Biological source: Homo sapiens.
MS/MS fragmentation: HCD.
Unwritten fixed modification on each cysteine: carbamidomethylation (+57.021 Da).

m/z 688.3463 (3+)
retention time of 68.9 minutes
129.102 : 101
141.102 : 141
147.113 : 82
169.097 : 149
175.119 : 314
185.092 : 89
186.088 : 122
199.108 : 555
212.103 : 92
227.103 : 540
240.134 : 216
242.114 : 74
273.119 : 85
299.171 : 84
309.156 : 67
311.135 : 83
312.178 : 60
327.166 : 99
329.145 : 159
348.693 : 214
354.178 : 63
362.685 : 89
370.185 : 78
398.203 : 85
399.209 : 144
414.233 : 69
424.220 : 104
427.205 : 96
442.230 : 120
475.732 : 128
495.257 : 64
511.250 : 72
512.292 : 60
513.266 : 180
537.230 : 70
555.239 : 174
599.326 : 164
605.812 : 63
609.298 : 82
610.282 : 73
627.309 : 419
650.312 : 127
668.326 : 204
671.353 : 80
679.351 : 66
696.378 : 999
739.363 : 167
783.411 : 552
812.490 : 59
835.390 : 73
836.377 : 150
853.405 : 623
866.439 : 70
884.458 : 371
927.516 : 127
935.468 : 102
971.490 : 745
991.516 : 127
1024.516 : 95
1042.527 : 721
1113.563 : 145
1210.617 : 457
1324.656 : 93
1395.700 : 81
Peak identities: [(696.378, "y6"), (971.490, "y9"), (1042.527, "y10"), (853.405, "b9"), (199.108, "a2"), (783.411, "y7"), (227.103, "b2"), (1210.617, "y12"), (884.458, "y8"), (175.119, "y1"), (240.134, "internal-PAA"), (348.693, "y6++"), (668.326, "b7"), (513.266, "internal-PSGSIA"), (555.239, "b6"), (739.363, "b8"), (599.326, "y5"), (329.145, "internal-PSGS"), (836.377, "b9-NH3"), (169.097, "internal-PA"), (1113.563, "y11"), (399.209, "y3"), (141.102, "internal-PA-CO"), (650.312, "b7-H2O"), (186.088, "internal-AN"), (442.230, "internal-PSGSI"), (327.166, "internal-PAAS"), (1024.516, "y10-H2O"), (1324.656, "y13"), (212.103, "internal-NP"), (185.092, "internal-PS"), (299.171, "internal-IAN"), (1395.700, "y14"), (242.114, "internal-PSG"), (835.390, "b9-H2O"), (537.230, "b6-H2O"), (866.439, "y8-H2O"), (679.351, "y6-NH3"), (354.178, "internal-ANPA"), (605.812, "y12++"), (512.292, "y4"), (312.178, "y2")]
ID: PEPSGSIANPAASTSPSLSHR (near certain)
Theoretical neutral mass: 2062.0079 Da
Mass error: +4.4 ppm
Share of listed intensity explained: 81%
Bond coverage: 16 of 20